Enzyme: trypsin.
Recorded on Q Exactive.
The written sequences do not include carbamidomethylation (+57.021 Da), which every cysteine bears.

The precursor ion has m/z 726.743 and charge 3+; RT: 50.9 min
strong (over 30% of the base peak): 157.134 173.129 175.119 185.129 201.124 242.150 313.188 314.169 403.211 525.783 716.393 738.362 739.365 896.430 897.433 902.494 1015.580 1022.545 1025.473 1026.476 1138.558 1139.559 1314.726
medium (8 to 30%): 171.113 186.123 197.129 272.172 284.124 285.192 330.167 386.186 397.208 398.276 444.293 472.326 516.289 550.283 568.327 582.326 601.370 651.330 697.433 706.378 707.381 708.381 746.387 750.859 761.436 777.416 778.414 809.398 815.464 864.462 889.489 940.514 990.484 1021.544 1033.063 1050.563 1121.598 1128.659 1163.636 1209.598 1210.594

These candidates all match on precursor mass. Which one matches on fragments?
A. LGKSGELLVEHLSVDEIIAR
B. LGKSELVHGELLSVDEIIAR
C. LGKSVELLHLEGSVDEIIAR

The answer is B. Series b and y, matched ions: 12 for A, 16 for B and 9 for C.

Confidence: 99%
Labelled peaks: b2 (171.113), y1 (175.119), int. SEL (330.167), y4 (472.326), b10++ (525.783), b11++ (582.326), y5 (601.370), y6 (716.393), y7 (815.464), y8 (902.494), y17++ (940.514), y9 (1015.580), y19++ (1033.063), b10 (1050.563), y10 (1128.659), b11 (1163.636), y12 (1314.726)
Probably mixed in: AGLALESASTFPMR [z=2] - b3 (242.150), b4 (313.188), y3 (403.211), y4 (550.283), y5 (651.330), y6 (738.362), y7 (809.398), y8 (896.430), y9 (1025.473), y10 (1138.558), y11 (1209.598)